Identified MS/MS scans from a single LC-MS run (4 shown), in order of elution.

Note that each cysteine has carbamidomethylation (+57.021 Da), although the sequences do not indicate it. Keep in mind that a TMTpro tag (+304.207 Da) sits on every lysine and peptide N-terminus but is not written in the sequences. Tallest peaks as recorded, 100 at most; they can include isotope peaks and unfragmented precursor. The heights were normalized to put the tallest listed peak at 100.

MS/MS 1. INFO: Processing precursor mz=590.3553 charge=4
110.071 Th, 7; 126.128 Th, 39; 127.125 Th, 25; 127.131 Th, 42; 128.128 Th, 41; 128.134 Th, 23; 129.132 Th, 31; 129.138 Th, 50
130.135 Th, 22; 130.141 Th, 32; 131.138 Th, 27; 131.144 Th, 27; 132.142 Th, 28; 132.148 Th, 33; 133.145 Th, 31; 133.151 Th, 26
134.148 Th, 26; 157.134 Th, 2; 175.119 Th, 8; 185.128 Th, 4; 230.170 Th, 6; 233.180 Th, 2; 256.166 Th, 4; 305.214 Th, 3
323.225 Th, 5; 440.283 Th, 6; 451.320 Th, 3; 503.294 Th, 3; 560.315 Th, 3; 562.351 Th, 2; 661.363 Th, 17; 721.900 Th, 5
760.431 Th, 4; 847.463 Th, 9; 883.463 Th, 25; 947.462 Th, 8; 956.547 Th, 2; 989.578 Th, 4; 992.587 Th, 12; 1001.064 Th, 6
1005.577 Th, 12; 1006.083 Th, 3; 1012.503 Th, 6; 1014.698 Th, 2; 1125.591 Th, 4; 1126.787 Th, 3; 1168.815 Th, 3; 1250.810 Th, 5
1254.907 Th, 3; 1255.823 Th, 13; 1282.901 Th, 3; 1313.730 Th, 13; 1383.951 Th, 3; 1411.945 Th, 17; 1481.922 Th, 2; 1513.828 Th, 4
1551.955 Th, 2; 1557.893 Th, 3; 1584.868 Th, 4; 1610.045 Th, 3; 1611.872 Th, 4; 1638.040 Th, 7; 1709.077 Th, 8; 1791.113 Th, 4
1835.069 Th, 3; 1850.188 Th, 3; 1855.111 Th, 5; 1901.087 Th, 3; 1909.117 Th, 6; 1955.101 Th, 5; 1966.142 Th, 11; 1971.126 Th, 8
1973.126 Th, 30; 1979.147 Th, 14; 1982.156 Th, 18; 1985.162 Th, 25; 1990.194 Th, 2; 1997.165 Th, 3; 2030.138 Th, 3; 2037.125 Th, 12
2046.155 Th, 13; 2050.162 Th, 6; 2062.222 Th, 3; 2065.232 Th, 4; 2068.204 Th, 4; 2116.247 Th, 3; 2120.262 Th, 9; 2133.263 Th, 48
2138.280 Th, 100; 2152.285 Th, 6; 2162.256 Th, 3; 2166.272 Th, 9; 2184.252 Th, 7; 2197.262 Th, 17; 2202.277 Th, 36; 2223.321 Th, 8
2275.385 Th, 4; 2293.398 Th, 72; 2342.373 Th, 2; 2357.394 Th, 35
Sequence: KKIEPEAM[Oxidation]LQSR
Certainty: fairly high
Next best: n/a
Peak assignments: tag reporter (126.13) | tag reporter (127.13) | tag reporter (127.13) | tag reporter (128.13) | tag reporter (128.13) | tag reporter (129.13) | tag reporter (129.14) | tag reporter (130.14) | tag reporter (130.14) | tag reporter (131.14) | tag reporter (131.14) | tag reporter (132.14) | tag reporter (132.15) | tag reporter (133.15) | tag reporter (133.15) | tag reporter (134.15) | y1 (175.12) | cleaved tag (305.21) | y4 (503.29) | y8-CH4SO (883.46) | y8 (947.46) | y9-CH4SO (1012.50) | y10-CH4SO (1125.59) | a3 (1254.91) | b3 (1282.90) | a4 (1383.95) | b4 (1411.95) | y11-CH4SO (1557.89) | a6 (1610.05) | b6 (1638.04) | b7 (1709.08) | b11-H2O (2166.27)

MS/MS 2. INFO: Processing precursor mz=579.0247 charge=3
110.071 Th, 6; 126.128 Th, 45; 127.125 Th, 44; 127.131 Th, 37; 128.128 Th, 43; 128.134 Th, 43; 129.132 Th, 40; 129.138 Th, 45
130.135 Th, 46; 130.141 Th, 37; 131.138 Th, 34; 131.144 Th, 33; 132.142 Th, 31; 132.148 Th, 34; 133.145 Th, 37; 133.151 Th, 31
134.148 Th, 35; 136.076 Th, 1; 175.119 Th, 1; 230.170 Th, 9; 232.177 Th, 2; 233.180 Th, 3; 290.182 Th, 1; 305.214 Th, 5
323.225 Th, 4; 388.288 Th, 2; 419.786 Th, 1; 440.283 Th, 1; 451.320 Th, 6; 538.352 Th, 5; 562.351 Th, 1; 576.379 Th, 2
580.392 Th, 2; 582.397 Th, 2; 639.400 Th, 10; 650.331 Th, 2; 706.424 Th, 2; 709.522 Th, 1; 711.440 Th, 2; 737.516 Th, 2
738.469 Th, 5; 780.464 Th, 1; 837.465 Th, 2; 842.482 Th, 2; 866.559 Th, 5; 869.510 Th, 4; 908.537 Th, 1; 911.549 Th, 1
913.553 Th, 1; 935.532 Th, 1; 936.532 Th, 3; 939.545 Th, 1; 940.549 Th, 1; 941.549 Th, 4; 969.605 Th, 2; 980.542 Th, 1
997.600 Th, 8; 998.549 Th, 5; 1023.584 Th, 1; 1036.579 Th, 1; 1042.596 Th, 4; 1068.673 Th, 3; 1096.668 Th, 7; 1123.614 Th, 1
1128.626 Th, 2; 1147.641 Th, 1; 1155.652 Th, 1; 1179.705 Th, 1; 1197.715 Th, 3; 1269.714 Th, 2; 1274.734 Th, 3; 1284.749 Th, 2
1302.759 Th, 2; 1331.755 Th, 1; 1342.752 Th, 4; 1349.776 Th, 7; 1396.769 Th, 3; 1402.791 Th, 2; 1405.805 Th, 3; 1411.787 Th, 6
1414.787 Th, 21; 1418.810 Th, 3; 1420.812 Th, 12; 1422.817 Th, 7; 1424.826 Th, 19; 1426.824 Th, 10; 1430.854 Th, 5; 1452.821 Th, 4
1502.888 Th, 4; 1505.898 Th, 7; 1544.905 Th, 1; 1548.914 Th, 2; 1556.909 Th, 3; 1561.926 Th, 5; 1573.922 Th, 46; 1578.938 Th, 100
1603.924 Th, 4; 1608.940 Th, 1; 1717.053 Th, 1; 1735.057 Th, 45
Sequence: KEMVTSK
Certainty: fairly high
Next best: n/a
Peak assignments: tag reporter (126.13) | tag reporter (127.13) | tag reporter (127.13) | tag reporter (128.13) | tag reporter (128.13) | tag reporter (129.13) | tag reporter (129.14) | tag reporter (130.14) | tag reporter (130.14) | tag reporter (131.14) | tag reporter (131.14) | tag reporter (132.14) | tag reporter (132.15) | tag reporter (133.15) | tag reporter (133.15) | tag reporter (134.15) | cleaved tag (305.21) | y1 (451.32) | y2 (538.35) | y3 (639.40) | a1 (709.52) | b1 (737.52) | y4 (738.47) | b2 (866.56) | y5 (869.51) | a3 (969.61) | y6-H2O (980.54) | b3 (997.60) | y6 (998.55) | a4 (1068.67) | b4 (1096.67) | b5-H2O (1179.71) | b5 (1197.72) | b6 (1284.75) | parent (1735.06)

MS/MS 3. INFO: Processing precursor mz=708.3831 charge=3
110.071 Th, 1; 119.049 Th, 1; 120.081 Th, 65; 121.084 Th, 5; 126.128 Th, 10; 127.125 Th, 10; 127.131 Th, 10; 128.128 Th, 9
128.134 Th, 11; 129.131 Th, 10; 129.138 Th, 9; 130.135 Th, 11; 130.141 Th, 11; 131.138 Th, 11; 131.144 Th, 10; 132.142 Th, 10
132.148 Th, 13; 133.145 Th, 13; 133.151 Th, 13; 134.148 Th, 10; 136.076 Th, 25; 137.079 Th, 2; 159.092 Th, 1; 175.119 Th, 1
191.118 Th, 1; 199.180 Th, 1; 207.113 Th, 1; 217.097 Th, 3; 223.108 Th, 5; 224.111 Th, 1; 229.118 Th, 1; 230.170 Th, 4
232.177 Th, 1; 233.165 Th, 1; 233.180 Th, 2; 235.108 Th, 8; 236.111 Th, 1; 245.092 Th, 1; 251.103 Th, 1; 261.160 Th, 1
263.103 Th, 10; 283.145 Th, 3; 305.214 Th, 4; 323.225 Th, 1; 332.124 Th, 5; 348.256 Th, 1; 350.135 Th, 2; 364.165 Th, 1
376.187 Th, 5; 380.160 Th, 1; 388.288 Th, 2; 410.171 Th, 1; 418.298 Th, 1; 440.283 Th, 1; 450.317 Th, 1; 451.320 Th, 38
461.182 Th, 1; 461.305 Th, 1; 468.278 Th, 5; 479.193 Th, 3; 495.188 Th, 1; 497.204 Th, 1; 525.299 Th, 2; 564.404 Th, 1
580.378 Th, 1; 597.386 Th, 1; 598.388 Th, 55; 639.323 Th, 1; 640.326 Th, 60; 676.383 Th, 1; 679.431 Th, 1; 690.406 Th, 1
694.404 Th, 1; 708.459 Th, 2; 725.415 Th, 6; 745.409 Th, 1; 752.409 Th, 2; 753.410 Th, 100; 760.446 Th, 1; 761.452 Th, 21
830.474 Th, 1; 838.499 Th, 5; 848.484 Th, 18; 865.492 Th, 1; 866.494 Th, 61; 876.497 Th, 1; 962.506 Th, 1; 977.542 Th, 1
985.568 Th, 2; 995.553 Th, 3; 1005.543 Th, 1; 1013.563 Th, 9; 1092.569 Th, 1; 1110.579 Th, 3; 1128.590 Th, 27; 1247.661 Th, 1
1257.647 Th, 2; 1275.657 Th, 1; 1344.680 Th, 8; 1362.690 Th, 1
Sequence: YGDIIFDFSYFK
Certainty: high
Next best: n/a
Peak assignments: F immonium (120.08) | F immonium isotope (121.08) | tag reporter (126.13) | tag reporter (127.13) | tag reporter (127.13) | tag reporter (128.13) | tag reporter (128.13) | tag reporter (129.13) | tag reporter (129.14) | tag reporter (130.14) | tag reporter (130.14) | tag reporter (131.14) | tag reporter (131.14) | tag reporter (132.14) | tag reporter (132.15) | tag reporter (133.15) | tag reporter (133.15) | tag reporter (134.15) | Y immonium (136.08) | Y immonium isotope (137.08) | internal-FS-CO (207.11) | internal-FS-H2O (217.10) | internal-SY-CO (223.11) | internal-SY-CO isotope (224.11) | internal-DI (229.12) | internal-IF-CO (233.17) | internal-FS (235.11) | internal-FS isotope (236.11) | internal-SY (251.10) | internal-IF (261.16) | internal-FD (263.10) | cleaved tag (305.21) | internal-DFS-H2O (332.12) | internal-DFS (350.14) | internal-IFD (376.19) | internal-FDF (410.17) | a1 (440.28) | y1 (451.32) | b1 (468.28) | internal-FDFS (497.20) | b2 (525.30) | y2-H2O (580.38) | y2 (598.39) | b3 (640.33) | a4 (725.42) | b4 (753.41) | y3 (761.45) | y4-H2O (830.47) | a5 (838.50) | y4 (848.48) | b5 (866.49) | y5-H2O (977.54) | a6 (985.57) | y5 (995.55) | b6 (1013.56) | y6-H2O (1092.57) | y6 (1110.58) | b7 (1128.59) | a8 (1247.66) | y7 (1257.65) | b8 (1275.66) | b9-H2O (1344.68) | b9 (1362.69)

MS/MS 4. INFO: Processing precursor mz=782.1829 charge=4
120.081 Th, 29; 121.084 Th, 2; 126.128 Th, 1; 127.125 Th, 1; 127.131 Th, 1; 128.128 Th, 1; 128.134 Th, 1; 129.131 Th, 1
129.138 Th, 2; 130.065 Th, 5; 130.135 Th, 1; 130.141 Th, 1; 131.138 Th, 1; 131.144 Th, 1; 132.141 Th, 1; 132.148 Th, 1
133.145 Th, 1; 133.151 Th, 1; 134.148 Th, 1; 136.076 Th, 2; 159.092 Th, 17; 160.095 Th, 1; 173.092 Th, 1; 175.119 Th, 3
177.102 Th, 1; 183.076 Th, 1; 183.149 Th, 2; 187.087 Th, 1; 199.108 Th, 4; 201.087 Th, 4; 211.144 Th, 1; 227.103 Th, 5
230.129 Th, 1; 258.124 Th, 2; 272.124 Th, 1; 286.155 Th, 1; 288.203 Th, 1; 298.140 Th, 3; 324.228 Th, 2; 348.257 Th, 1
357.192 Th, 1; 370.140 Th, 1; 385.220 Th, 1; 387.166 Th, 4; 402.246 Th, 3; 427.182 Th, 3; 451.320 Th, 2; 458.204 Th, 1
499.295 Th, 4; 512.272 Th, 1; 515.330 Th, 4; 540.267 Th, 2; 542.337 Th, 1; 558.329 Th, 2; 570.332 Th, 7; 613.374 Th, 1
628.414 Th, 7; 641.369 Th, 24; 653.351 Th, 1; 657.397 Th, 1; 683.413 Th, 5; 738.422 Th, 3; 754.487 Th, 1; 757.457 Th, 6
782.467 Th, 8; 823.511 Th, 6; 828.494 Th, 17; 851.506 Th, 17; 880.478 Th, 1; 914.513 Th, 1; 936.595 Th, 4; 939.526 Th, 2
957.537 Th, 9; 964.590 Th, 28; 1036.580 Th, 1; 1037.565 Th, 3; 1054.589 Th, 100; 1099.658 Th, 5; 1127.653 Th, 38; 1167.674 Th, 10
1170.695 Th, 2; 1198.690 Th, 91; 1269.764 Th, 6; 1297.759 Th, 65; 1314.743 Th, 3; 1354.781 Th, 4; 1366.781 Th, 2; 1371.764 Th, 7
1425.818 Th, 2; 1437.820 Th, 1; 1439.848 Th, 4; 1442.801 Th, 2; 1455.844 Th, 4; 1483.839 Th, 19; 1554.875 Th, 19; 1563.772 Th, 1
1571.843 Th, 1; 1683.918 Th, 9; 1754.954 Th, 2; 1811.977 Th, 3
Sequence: GHAAPILYAVWAEAGFLPEAELLNLR
Certainty: high
Next best: n/a
Peak assignments: F immonium (120.08) | F immonium isotope (121.08) | tag reporter (126.13) | tag reporter (127.13) | tag reporter (127.13) | tag reporter (128.13) | tag reporter (128.13) | tag reporter (129.13) | tag reporter (129.14) | tag reporter (130.14) | tag reporter (130.14) | tag reporter (131.14) | tag reporter (131.14) | tag reporter (132.14) | tag reporter (132.15) | tag reporter (133.15) | tag reporter (133.15) | tag reporter (134.15) | Y immonium (136.08) | W immonium (159.09) | W immonium isotope (160.10) | internal-AE-CO (173.09) | y1 (175.12) | internal-AE-H2O (183.08) | internal-PI-CO (183.15) | internal-PE-CO (199.11) | internal-AE (201.09) | internal-PI (211.14) | internal-PE (227.10) | internal-WA-CO (230.13) | internal-WA (258.12) | internal-AEA (272.12) | internal-VW (286.16) | y2 (288.20) | internal-PEA (298.14) | internal-PIL (324.23) | internal-AVW (357.19) | y3-NH3 (385.22) | internal-WAE (387.17) | y3 (402.25) | internal-PEAE (427.18) | internal-WAEA (458.20) | b2 (499.30) | y4 (515.33) | internal-PEAEL (540.27) | a3 (542.34) | internal-PILYA (558.33) | b3 (570.33) | a4 (613.37) | y5 (628.41) | b4 (641.37) | internal-PEAELL (653.35) | internal-PILYAV (657.40) | b5 (738.42) | y6 (757.46) | a6 (823.51) | y7 (828.49) | b6 (851.51) | a7 (936.60) | y8-H2O (939.53) | y8 (957.54) | b7 (964.59) | y9-NH3 (1037.57) | y9 (1054.59) | a8 (1099.66) | b8 (1127.65) | y10 (1167.67) | a9 (1170.70) | b9 (1198.69) | a10 (1269.76) | b10 (1297.76) | y11 (1314.74) | y12 (1371.76) | y13 (1442.80) | a11 (1455.84) | b11 (1483.84) | b12 (1554.88) | y14 (1571.84) | b13 (1683.92) | b14 (1754.95) | b15 (1811.98)

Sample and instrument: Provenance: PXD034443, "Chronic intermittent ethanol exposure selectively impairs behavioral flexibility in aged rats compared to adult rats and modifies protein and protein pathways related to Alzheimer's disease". Sample species: Rattus norvegicus. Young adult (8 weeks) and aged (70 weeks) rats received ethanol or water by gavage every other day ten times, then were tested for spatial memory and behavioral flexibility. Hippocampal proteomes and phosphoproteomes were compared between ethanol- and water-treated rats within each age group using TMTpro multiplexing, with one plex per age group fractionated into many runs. Recorded for this sample: material: hippocampus; time: young adult (8 weeks old at start); tmt mix: ethanol gavage and water gavage rats; fraction: 13. Proteins were digested with trypsin. Instrument = Q Exactive HF.